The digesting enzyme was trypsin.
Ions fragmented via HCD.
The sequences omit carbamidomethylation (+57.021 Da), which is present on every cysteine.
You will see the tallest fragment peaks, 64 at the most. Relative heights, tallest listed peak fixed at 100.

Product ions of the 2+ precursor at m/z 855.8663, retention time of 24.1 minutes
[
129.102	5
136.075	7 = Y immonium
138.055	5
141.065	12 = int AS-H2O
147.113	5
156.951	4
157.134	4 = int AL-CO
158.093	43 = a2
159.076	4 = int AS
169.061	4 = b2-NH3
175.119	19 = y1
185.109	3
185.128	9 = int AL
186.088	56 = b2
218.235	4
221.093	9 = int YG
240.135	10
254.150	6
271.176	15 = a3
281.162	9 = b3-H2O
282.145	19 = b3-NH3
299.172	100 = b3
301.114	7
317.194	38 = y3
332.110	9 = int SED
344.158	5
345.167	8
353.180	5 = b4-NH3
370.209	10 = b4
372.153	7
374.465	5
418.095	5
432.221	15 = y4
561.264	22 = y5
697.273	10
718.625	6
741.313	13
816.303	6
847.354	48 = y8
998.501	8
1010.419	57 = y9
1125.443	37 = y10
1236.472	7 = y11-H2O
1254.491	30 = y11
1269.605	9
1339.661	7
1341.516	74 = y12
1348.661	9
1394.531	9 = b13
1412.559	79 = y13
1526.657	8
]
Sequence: NALASEDYGNDEDAAR
Probability correct: 99%
Other possibilities: nothing close
Modified residues: none
Theoretical neutral mass: 1709.7129 Da
Precursor error: +3.0 ppm
Bond coverage: 11 of 15
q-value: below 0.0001